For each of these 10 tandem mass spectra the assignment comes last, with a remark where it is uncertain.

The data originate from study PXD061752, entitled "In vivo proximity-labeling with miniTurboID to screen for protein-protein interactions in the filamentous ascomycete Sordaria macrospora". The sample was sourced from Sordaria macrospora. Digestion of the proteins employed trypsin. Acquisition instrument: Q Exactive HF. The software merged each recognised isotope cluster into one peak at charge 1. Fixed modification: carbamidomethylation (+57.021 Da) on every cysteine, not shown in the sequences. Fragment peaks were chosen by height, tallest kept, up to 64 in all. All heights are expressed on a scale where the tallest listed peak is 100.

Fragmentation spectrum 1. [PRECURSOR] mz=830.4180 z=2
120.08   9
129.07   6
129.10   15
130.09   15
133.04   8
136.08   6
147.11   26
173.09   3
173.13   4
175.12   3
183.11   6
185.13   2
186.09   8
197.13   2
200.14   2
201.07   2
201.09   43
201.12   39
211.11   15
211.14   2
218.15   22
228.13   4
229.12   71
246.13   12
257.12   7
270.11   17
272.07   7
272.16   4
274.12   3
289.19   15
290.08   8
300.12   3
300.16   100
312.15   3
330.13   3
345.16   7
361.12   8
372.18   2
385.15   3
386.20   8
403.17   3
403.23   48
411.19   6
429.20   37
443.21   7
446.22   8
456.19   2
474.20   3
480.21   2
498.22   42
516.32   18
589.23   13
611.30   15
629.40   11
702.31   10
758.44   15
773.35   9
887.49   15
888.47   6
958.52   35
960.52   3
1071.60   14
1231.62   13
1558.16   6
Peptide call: [Formyl]-SIAECLAEELINAAK (prob. 0.90)
Modifications: formylation on the N-terminus | Theoretical neutral mass: 1658.8185 Da | Share of listed intensity explained: 81% | Cleavages seen: 13 of 14 | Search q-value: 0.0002
Peak labels: {"147.11": "y(1)", "218.15": "y(2)", "289.19": "y(3)", "403.23": "y(4)", "516.32": "y(5)", "629.40": "y(6)", "758.44": "y(7)", "887.49": "y(8)", "958.52": "y(9)", "1071.60": "y(10)", "229.12": "b(2)", "300.16": "b(3)", "429.20": "b(4)", "589.23": "b(5)", "702.31": "b(6)", "773.35": "b(7)", "129.10": "y(1)-H2O", "130.09": "y(1)-NH3", "200.14": "y(2)-H2O", "386.20": "y(4)-NH3", "211.11": "b(2)-H2O", "411.19": "b(4)-H2O", "201.12": "a(2)", "272.16": "a(3)", "173.09": "internal AE-CO", "185.13": "internal IA", "186.09": "internal NA", "201.09": "internal AE", "228.13": "internal IN", "246.13": "internal CL-CO", "257.12": "internal NAA", "272.07": "internal EC-H2O", "274.12": "internal CL", "290.08": "internal EC", "330.13": "internal AEE", "345.16": "internal CLA", "361.12": "internal AEC", "372.18": "internal EEL", "443.21": "internal LAEE", "474.20": "internal IAEC", "133.04": "immonium C(cam)"}

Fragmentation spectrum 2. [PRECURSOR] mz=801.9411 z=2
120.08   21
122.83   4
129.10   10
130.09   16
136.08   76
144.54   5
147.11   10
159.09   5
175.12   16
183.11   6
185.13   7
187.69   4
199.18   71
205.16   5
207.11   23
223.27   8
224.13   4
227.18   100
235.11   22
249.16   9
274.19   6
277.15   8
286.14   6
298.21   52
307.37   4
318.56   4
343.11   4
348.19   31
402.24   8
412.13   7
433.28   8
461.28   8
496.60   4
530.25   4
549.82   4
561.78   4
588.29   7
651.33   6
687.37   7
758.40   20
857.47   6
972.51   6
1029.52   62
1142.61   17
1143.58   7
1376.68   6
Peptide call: LLAYLGDVAVN[Ammonia-loss]GSSIK (prob. 0.70)
Peak labels: {"147.11": "y(1)", "588.29": "y(6)", "687.37": "y(7)", "758.40": "y(8)", "857.47": "y(9)", "972.51": "y(10)", "1029.52": "y(11)", "1142.61": "y(12)", "227.18": "b(2)", "298.21": "b(3)", "461.28": "b(4)", "129.10": "y(1)-H2O", "130.09": "y(1)-NH3", "199.18": "a(2)", "433.28": "a(4)", "185.13": "internal LA", "207.11": "internal AY-CO", "235.11": "internal AY", "249.16": "internal YL-CO", "277.15": "internal YL", "286.14": "internal LGD", "348.19": "internal LAY", "136.08": "immonium Y"}

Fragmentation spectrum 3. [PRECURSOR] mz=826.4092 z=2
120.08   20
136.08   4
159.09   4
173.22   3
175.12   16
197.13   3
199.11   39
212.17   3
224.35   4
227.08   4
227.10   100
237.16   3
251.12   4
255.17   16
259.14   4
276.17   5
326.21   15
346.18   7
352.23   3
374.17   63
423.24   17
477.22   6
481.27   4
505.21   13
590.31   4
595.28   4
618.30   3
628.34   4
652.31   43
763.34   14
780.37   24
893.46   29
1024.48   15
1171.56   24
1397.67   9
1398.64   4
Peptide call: [Formyl]-IIPEFMLQGGDFTR (prob. 0.85)
Modifications: formylation on the N-terminus | Theoretical neutral mass: 1650.8076 Da | Share of listed intensity explained: 88% | Cleavages seen: 11 of 13 | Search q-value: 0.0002
Peak labels: {"175.12": "y(1)", "276.17": "y(2)", "423.24": "y(3)", "595.28": "y(5)", "652.31": "y(6)", "780.37": "y(7)", "893.46": "y(8)", "1024.48": "y(9)", "1171.56": "y(10)", "1397.67": "y(12)", "255.17": "b(2)", "352.23": "b(3)", "481.27": "b(4)", "628.34": "b(5)", "259.14": "y(2)-NH3", "763.34": "y(7)-NH3", "237.16": "b(2)-H2O", "199.11": "internal PE-CO", "227.10": "internal PE", "374.17": "internal PEF", "505.21": "internal PEFM", "618.30": "internal PEFML", "120.08": "immonium F"}

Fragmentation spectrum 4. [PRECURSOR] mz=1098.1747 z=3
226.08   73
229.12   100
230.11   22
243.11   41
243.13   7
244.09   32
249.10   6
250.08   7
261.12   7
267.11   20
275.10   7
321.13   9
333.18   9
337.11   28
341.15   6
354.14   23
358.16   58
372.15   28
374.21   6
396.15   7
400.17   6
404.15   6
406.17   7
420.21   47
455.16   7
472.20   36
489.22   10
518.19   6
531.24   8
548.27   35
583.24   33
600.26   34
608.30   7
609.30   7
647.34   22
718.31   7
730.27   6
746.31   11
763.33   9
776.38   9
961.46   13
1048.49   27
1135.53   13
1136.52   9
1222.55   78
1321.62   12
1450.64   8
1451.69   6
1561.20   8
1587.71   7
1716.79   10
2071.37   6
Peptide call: DIENQYETQITQIEHEVSSSGQEVQSS[Formyl]AK (prob. 0.70); else DIENQYETQITQIEHEVSSSGQEVQS[Formyl]SAK (prob. 0.15)
Peak labels, taking the likeliest candidate: {"333.18": "y(3)", "420.21": "y(4)", "548.27": "y(5)", "647.34": "y(6)", "776.38": "y(7)", "961.46": "y(9)", "1048.49": "y(10)", "1135.53": "y(11)", "1222.55": "y(12)", "1321.62": "y(13)", "1450.64": "y(14)", "1587.71": "y(15)", "1716.79": "y(16)", "229.12": "b(2)", "358.16": "b(3)", "472.20": "b(4)", "600.26": "b(5)", "763.33": "b(6)", "531.24": "y(5)-NH3", "583.24": "b(5)-NH3", "746.31": "b(6)-NH3", "226.08": "internal EN-H2O", "230.11": "internal TQ", "243.11": "internal NQ", "243.13": "internal IE", "244.09": "internal EN", "249.10": "internal EH-H2O", "267.11": "internal EH", "354.14": "internal ENQ-H2O", "372.15": "internal ENQ", "396.15": "internal EHE", "406.17": "internal NQY"}

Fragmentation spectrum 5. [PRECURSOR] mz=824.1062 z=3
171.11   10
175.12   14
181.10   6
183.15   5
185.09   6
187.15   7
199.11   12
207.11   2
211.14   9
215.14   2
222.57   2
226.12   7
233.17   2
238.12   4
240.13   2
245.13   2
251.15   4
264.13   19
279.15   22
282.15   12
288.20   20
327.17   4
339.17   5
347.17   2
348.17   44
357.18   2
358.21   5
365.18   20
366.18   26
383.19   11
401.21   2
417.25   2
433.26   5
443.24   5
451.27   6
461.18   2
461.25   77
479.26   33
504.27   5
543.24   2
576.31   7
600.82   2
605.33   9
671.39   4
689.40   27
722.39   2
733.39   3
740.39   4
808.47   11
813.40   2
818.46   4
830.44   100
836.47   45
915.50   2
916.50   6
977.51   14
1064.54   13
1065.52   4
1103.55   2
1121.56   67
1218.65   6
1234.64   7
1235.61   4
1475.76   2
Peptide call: [Formyl]-HLSLPLFPTTTIGSFPQTSEIR (prob. 0.90)
Modifications: formylation on the N-terminus | Theoretical neutral mass: 2469.2904 Da | Share of listed intensity explained: 84% | Cleavages seen: 17 of 21 | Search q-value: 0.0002
Peak labels: {"175.12": "y(1)", "288.20": "y(2)", "417.25": "y(3)", "504.27": "y(4)", "605.33": "y(5)", "733.39": "y(6)", "830.44": "y(7)", "977.51": "y(8)", "1064.54": "y(9)", "1121.56": "y(10)", "1234.64": "y(11)", "279.15": "b(2)", "366.18": "b(3)", "479.26": "b(4)", "240.13": "b(4) 2+", "576.31": "b(5)", "689.40": "b(6)", "836.47": "b(7)", "813.40": "y(7)-NH3", "1103.55": "y(10)-H2O", "348.17": "b(3)-H2O", "461.25": "b(4)-H2O", "671.39": "b(6)-H2O", "818.46": "b(7)-H2O", "915.50": "b(8)-H2O", "1218.65": "b(11)-H2O", "251.15": "a(2)", "451.27": "a(4)", "808.47": "a(7)", "171.11": "internal IG", "181.10": "internal PT-H2O", "183.15": "internal LP-CO", "187.15": "internal TI-CO", "199.11": "internal PT", "211.14": "internal LP", "215.14": "internal TI", "226.12": "internal PQ", "245.13": "internal FP", "327.17": "internal PQT", "358.21": "internal PLF", "401.21": "internal PTTT", "543.24": "internal PQTSE"}

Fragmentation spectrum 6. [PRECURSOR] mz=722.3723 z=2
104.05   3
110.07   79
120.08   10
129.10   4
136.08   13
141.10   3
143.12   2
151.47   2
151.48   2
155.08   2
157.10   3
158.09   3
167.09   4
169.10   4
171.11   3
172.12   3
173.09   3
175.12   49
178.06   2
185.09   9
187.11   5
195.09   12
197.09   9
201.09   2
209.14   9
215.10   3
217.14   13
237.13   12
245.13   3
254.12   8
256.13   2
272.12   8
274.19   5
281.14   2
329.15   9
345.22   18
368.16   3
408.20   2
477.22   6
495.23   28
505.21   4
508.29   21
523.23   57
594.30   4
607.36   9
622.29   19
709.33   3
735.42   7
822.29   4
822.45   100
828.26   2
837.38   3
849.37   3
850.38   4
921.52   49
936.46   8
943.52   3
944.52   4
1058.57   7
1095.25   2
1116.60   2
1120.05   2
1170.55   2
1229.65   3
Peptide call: [Formyl]-VSGGGHVSQVYAVR (prob. 0.85)
Modifications: formylation on the N-terminus | Theoretical neutral mass: 1442.7266 Da | Share of listed intensity explained: 84% | Cleavages seen: 12 of 13 | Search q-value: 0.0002
Peak labels: {"175.12": "y(1)", "274.19": "y(2)", "345.22": "y(3)", "508.29": "y(4)", "607.36": "y(5)", "735.42": "y(6)", "822.45": "y(7)", "921.52": "y(8)", "1058.57": "y(9)", "1229.65": "y(12)", "215.10": "b(2)", "272.12": "b(3)", "329.15": "b(4)", "523.23": "b(6)", "622.29": "b(7)", "709.33": "b(8)", "837.38": "b(9)", "936.46": "b(10)", "1170.55": "b(12)", "158.09": "y(1)-NH3", "197.09": "b(2)-H2O", "254.12": "b(3)-H2O", "505.21": "b(6)-H2O", "187.11": "a(2)", "495.23": "a(6)", "594.30": "a(7)", "143.12": "internal AV-CO", "167.09": "internal GH-CO", "171.11": "internal AV", "195.09": "internal GH", "209.14": "internal HV-CO", "237.13": "internal HV", "110.07": "immonium H", "136.08": "immonium Y"}

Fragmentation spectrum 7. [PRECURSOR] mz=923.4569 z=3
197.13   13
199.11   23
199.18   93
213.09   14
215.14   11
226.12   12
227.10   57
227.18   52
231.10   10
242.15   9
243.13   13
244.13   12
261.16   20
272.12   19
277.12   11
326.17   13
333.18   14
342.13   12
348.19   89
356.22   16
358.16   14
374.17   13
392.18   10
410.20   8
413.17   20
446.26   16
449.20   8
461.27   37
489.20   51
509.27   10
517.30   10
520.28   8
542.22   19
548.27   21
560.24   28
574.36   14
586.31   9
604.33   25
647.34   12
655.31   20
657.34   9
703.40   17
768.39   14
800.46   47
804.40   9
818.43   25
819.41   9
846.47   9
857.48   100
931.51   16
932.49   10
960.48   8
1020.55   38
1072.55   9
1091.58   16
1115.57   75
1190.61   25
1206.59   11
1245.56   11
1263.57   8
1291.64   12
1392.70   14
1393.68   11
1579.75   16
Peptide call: LLETEAFEDNTITTGW[Oxidation]LDELISNK (prob. 0.75)
Peak labels: {"261.16": "y(2)", "348.19": "y(3)", "461.27": "y(4)", "574.36": "y(5)", "703.40": "y(6)", "818.43": "y(7)", "931.51": "y(8)", "1190.61": "y(10)", "1291.64": "y(11)", "1392.70": "y(12)", "227.18": "b(2)", "356.22": "b(3)", "586.31": "b(5)", "657.34": "b(6)", "804.40": "b(7)", "1263.57": "b(11)", "244.13": "y(2)-NH3", "1115.57": "y(9)-H2O", "1245.56": "b(11)-H2O", "199.18": "a(2)", "197.13": "internal TI-H2O", "213.09": "internal ET-H2O", "215.14": "internal TI", "231.10": "internal ET", "243.13": "internal LE", "277.12": "internal FE", "358.16": "internal LDE", "449.20": "internal TEAF", "560.24": "internal W[Oxidation]LDE"}

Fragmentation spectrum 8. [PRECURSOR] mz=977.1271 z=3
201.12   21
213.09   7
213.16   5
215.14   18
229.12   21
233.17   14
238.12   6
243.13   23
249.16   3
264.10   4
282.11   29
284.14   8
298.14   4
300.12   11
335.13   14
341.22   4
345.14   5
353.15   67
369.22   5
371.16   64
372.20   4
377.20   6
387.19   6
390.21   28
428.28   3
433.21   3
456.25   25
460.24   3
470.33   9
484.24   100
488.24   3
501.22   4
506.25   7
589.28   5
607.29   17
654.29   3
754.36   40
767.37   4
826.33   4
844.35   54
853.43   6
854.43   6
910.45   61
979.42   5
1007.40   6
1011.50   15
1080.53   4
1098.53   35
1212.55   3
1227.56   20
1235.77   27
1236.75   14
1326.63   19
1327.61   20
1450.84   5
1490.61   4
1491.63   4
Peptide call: DPSAIPWSETGADYIVESTGVFTT[Formyl]TEK (prob. 0.75); else DPSAIPWSETGADYIVESTGVFTTT[Formyl]EK (prob. 0.05); else DPSAIPWSETGADYIVESTGVFT[Formyl]TTEK (prob. 0.05)
Peak labels, taking the likeliest candidate: {"377.20": "y(3)", "506.25": "y(4)", "607.29": "y(5)", "754.36": "y(6)", "853.43": "y(7)", "910.45": "y(8)", "1011.50": "y(9)", "1098.53": "y(10)", "1227.56": "y(11)", "1326.63": "y(12)", "213.09": "b(2)", "300.12": "b(3)", "371.16": "b(4)", "484.24": "b(5)", "767.37": "b(7)", "1212.55": "b(12)", "488.24": "y(4)-H2O", "589.28": "y(5)-H2O", "1080.53": "y(10)-H2O", "282.11": "b(3)-H2O", "353.15": "b(4)-H2O", "456.25": "a(5)", "201.12": "internal VE-CO", "213.16": "internal IV", "229.12": "internal VE", "284.14": "internal PW", "345.14": "internal TGAD", "369.22": "internal PSAI", "854.43": "y(7) M+1"}

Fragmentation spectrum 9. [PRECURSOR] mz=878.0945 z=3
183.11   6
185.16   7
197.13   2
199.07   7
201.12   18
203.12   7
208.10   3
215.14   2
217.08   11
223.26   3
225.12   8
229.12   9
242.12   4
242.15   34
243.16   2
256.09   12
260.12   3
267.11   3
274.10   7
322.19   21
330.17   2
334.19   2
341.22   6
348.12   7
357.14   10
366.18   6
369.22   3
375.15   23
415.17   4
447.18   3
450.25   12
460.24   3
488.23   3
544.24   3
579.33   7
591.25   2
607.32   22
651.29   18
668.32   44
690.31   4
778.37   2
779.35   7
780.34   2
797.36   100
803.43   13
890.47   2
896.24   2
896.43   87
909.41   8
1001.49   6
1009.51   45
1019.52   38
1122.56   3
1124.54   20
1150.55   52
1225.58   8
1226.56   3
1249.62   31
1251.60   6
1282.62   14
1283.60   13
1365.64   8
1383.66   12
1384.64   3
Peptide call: LQVEHPVSEMVTGTDLVEW[Dioxidation]QFR (prob. 0.90)
Modifications: dioxidation on W19 | Theoretical neutral mass: 2631.2639 Da | Share of listed intensity explained: 86% | Cleavages seen: 15 of 21 | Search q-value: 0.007
Peak labels: {"322.19": "y(2)", "450.25": "y(3)", "668.32": "y(4)", "797.36": "y(5)", "896.43": "y(6)", "1009.51": "y(7)", "1124.54": "y(8)", "1225.58": "y(9)", "1282.62": "y(10)", "1383.66": "y(11)", "242.15": "b(2)", "341.22": "b(3)", "607.32": "b(5)", "1019.52": "b(9)", "1150.55": "b(10)", "1249.62": "b(11)", "651.29": "y(4)-NH3", "779.35": "y(5)-H2O", "780.34": "y(5)-NH3", "1365.64": "y(11)-H2O", "225.12": "b(2)-NH3", "579.33": "a(5)", "1122.56": "a(10)", "183.11": "internal VT-H2O", "197.13": "internal PV", "199.07": "internal SE-H2O", "201.12": "internal VT", "217.08": "internal SE", "229.12": "internal VE", "256.09": "internal GTD-H2O", "260.12": "internal TGT", "267.11": "internal EH", "274.10": "internal GTD", "330.17": "internal TDL", "334.19": "internal HPV", "348.12": "internal SEM", "366.18": "internal VEH", "375.15": "internal TGTD", "447.18": "internal VEW[Dioxidation]"}

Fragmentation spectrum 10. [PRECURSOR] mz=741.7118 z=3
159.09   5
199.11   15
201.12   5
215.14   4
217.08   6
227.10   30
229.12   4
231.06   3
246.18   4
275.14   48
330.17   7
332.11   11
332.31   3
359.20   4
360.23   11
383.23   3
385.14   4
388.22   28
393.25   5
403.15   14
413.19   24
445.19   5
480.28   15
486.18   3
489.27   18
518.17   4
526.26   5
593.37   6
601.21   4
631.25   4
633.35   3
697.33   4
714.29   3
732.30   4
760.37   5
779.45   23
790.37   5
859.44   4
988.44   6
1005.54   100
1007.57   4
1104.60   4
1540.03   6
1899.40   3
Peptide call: [Formyl]-VFITDDATDLVPEWLSFVK (prob. 0.90)
Modifications: formylation on the N-terminus | Theoretical neutral mass: 2222.1147 Da | Share of listed intensity explained: 86% | Cleavages seen: 11 of 18 | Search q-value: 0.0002
Peak labels: {"246.18": "y(2)", "393.25": "y(3)", "480.28": "y(4)", "593.37": "y(5)", "779.45": "y(6)", "1005.54": "y(8)", "1104.60": "y(9)", "275.14": "b(2)", "388.22": "b(3)", "489.27": "b(4)", "790.37": "b(7)", "988.44": "b(9)-H2O", "360.23": "a(3)", "199.11": "internal PE-CO", "201.12": "internal LS", "215.14": "internal IT", "217.08": "internal TD", "227.10": "internal PE", "229.12": "internal DL", "231.06": "internal DD", "330.17": "internal ITD", "332.11": "internal TDD", "403.15": "internal TDDA", "413.19": "internal PEW", "445.19": "internal ITDD", "760.37": "internal PEWLSF", "159.09": "immonium W"}